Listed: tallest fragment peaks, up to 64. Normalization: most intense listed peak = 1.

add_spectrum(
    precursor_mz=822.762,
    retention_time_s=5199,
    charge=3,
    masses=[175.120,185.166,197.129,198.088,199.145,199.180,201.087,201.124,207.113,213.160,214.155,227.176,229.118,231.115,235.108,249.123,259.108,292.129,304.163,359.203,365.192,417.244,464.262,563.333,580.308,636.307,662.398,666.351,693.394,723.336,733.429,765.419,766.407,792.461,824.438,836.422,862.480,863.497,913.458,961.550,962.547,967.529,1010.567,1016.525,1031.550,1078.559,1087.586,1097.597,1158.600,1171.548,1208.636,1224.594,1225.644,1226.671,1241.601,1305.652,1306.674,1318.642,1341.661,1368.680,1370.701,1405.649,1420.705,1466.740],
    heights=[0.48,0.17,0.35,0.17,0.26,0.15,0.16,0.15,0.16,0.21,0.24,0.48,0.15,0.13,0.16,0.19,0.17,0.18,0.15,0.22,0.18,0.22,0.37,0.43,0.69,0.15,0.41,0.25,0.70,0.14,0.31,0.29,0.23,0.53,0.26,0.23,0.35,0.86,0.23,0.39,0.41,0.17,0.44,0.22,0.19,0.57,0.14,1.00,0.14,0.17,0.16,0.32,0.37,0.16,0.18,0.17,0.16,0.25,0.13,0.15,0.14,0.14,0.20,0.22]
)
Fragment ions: 1097.597 [y9], 863.497 [y7], 693.394 [y5], 580.308 [y4], 1078.559 [b11], 792.461 [y6], 175.120 [y1], 1010.567 [y8], 563.333 [b6], 662.398 [b7], 464.262 [b5], 1225.644 [y10], 862.480 [b9], 733.429 [b8], 199.145 [VV internal], 1016.525 [b19-H2O^2+], 417.244 [y3], 213.160 [VL internal], 292.129 [YQ internal], 365.192 [b4], 1241.601 [b12], 185.166 [VL-CO internal], 207.113 [SF-CO internal], 235.108 [SF internal], 1208.636 [y10-NH3], 201.087 [AE internal], 304.163 [y2], 1370.701 [y11-H2O]
Proposed sequence: GAVHVVVAETDYQSFAVLYLER
Probability: 99%
Modifications: none; Chemical formula: C113H172N28O34; Monoisotopic mass: 2465.2591 Da; Matched intensity: 57%; Protein match: Complement component C8 gamma chain (C8G, P07360); Neutral mass: 2465.264 Da

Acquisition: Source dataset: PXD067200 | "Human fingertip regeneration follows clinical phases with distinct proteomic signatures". Taxonomy: Homo sapiens. Conditions of this sample: material: wound fluid; clinical group: fingertip amputation wound; treatment: silicone finger cap. Protease for the digest: trypsin. Instrument | Q Exactive HF.